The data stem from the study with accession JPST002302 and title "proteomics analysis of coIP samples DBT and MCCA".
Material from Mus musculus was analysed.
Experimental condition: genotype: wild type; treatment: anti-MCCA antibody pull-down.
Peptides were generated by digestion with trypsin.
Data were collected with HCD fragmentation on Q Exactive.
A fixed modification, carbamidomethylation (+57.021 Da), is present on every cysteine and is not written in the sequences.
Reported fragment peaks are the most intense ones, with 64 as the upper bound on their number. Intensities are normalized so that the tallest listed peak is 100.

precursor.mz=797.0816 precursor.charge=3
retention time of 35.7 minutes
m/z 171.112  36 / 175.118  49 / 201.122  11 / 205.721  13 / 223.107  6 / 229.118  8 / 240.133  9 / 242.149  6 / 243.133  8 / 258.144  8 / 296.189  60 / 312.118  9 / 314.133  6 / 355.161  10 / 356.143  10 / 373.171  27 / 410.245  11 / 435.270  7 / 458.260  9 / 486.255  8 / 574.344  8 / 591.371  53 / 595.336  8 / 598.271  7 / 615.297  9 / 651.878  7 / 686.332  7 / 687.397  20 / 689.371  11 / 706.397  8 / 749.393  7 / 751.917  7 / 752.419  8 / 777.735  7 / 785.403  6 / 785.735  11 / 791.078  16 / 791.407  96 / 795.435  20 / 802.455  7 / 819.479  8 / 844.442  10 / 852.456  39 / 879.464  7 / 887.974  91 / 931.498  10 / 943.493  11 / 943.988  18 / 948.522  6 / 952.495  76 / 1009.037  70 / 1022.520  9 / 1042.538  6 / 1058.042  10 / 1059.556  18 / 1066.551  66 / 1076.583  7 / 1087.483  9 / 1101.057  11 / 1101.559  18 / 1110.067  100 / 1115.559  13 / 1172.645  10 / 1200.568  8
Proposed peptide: (ac)-KSDLEANSEALIQEIDFLRR [strong]
Modifications: acetylation on the N-terminus
Mass error: -2.3 ppm
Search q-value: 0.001
Order not fixed by the main ion series: F17-R19
Ion assignments:
m/z 171.112  36 <b1> / 175.118  49 <y1> / 201.122  11 <internal DL-CO> / 205.721  13 <?> / 223.107  6 <?> / 229.118  8 <internal DL> / 240.133  9 <b2-H2O> / 242.149  6 <internal IQ> / 243.133  8 <internal LE> / 258.144  8 <b2> / 296.189  60 <y4++> / 312.118  9 <?> / 314.133  6 <?> / 355.161  10 <b3-H2O> / 356.143  10 <b3-NH3> / 373.171  27 <b3> / 410.245  11 <y6++> / 435.270  7 <?> / 458.260  9 <a4> / 486.255  8 <b4> / 574.344  8 <y4-NH3> / 591.371  53 <y4> / 595.336  8 <y9++> / 598.271  7 <b5-NH3> / 615.297  9 <b5> / 651.878  7 <y10++> / 686.332  7 <b6> / 687.397  20 <y11++> / 689.371  11 <y5-NH3> / 706.397  8 <y5> / 749.393  7 <?> / 751.917  7 <y12++> / 752.419  8 <y12++ iso1> / 777.735  7 <?> / 785.403  6 <?> / 785.735  11 <?> / 791.078  16 <p-H2O+++> / 791.407  96 <p-NH3+++> / 795.435  20 <y13++> / 802.455  7 <y6-NH3> / 819.479  8 <y6> / 844.442  10 <?> / 852.456  39 <y14++> / 879.464  7 <y15-NH3++> / 887.974  91 <y15++> / 931.498  10 <y7-NH3> / 943.493  11 <y16-H2O++> / 943.988  18 <y16-NH3++> / 948.522  6 <y7> / 952.495  76 <y16++> / 1009.037  70 <y17++> / 1022.520  9 <?> / 1042.538  6 <?> / 1058.042  10 <y18-NH3++> / 1059.556  18 <y8-NH3> / 1066.551  66 <y18++> / 1076.583  7 <y8> / 1087.483  9 <b10> / 1101.057  11 <y19-H2O++> / 1101.559  18 <y19-NH3++> / 1110.067  100 <y19++> / 1115.559  13 <?> / 1172.645  10 <y9-NH3> / 1200.568  8 <b11>